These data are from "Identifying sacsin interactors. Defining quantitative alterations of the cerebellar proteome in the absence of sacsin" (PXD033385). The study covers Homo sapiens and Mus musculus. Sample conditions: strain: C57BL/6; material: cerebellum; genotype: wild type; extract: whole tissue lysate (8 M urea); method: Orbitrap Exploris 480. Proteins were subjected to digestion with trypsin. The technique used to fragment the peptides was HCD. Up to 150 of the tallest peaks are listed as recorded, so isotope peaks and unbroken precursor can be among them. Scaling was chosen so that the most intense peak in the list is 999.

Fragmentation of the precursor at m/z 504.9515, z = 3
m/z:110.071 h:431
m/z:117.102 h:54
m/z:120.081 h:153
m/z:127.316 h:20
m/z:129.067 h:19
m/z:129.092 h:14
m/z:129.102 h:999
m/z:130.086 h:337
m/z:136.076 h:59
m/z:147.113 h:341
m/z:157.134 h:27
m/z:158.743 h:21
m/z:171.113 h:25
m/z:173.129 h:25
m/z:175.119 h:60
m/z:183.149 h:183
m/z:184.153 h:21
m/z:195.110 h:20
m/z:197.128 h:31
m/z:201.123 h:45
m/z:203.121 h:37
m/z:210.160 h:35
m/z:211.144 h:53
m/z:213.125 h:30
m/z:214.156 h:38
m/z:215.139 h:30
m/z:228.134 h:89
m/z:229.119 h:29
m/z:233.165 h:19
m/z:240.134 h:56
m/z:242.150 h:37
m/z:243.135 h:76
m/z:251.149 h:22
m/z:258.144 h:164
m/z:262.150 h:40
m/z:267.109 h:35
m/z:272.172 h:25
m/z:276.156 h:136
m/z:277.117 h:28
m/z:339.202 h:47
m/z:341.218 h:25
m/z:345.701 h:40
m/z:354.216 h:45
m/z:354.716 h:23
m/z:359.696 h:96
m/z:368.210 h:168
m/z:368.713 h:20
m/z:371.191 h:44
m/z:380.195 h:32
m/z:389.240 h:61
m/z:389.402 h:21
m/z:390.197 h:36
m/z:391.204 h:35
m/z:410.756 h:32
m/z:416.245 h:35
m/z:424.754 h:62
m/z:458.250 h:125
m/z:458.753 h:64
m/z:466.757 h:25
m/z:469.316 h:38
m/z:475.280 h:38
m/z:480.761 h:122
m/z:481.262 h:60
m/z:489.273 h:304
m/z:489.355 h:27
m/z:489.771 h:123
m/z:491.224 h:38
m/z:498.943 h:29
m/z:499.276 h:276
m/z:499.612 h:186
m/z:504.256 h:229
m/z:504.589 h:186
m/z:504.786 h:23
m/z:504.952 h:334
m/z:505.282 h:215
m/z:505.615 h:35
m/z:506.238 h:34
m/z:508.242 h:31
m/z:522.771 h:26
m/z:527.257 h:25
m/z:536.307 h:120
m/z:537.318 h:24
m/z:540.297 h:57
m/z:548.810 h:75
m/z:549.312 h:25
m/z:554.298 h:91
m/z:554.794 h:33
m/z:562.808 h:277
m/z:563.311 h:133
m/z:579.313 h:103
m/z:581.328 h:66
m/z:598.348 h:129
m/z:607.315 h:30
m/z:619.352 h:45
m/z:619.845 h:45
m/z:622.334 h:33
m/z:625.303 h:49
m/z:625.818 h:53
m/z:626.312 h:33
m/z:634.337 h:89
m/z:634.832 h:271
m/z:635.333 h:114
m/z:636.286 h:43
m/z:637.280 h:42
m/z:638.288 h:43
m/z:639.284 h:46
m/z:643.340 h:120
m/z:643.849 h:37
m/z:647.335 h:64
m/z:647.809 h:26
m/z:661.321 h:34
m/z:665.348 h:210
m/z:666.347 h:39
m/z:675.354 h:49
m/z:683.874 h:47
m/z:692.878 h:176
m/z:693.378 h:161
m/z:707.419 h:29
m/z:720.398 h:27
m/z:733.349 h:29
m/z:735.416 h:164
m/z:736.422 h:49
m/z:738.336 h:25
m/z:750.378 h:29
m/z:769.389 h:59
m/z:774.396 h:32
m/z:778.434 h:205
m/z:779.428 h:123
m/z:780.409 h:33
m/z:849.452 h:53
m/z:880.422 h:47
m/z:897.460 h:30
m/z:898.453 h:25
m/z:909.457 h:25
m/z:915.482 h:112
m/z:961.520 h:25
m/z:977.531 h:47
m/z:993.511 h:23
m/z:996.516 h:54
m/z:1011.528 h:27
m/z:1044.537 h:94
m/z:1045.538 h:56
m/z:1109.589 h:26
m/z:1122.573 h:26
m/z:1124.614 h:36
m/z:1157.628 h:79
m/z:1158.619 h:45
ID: KVQLEHLEFLEK, 99%
Elemental formula: C70H113N17O20
Matched intensity: 73%
Bonds covered: 11 of 11
Observed mass: 1511.833 Da
Residues the ladder does not order: none
Annotation: y(1) +K = 147.113, y(2) +E = 276.156, y(3) +L = 389.240, y(4) +F = 536.307, y(5) +E = 665.348, y(6) +L = 778.434, y(7) +H = 915.482, y(7)++ = 458.250, y(8) +E = 1044.537, y(8)++ = 522.771, y(9) +L = 1157.628, y(9)++ = 579.313, y(10)++ +Q = 643.340, y(11)++ +V = 692.878, b(4) = 469.316, b(5) +E = 598.348, b(6) +H = 735.416, b(6)++ = 368.210, b(7)++ +L = 424.754, b(8) +E = 977.531, b(8)++ = 489.273, b(9) +F = 1124.614, b(9)++ = 562.808, b(10)++ +L = 619.352, b(11)++ +E = 683.874, y(1)-H2O = 129.102, y(1)-NH3 = 130.086, y(2)-H2O = 258.144, y(5)-H2O = 647.335, y(10)-H2O++ = 634.337, y(10)-NH3++ = 634.832, b(2)-H2O = 210.160, b(2)-NH3 = 211.144, b(3)-NH3 = 339.202, b(5)-NH3 = 581.328, b(6)-NH3++ = 359.696, b(7)-NH3++ = 416.245, b(8)-NH3++ = 480.761, b(9)-NH3++ = 554.298, b(11)-NH3++ = 675.354, a(6) = 707.419, parent-H2O+++ = 498.943, parent-NH3+++ = 499.276, parent+++ = 504.952, int QL-CO = 214.156, int LE-CO = 215.139, int VQ = 228.134, int QL = 242.150, int LE = 243.135, int HL = 251.149, int EH = 267.109, int EF = 277.117, int VQL = 341.218, int QLE = 371.191, int LEH = 380.195, int HLEF = 527.257, Imm-H = 110.071, Imm-F = 120.081, b(6)++ M+1 = 368.713, y(7)++ M+1 = 458.753, b(8)-NH3++ M+1 = 481.262, b(8)++ M+1 = 489.771, parent-NH3+++ M+1 = 499.612, parent+++ M+1 = 505.282, parent+++ M+2 = 505.615, b(9)++ M+1 = 563.311, y(10)-NH3++ M+1 = 635.333, y(5) M+1 = 666.347, y(11)++ M+1 = 693.378, b(6) M+1 = 736.422, y(8) M+1 = 1045.538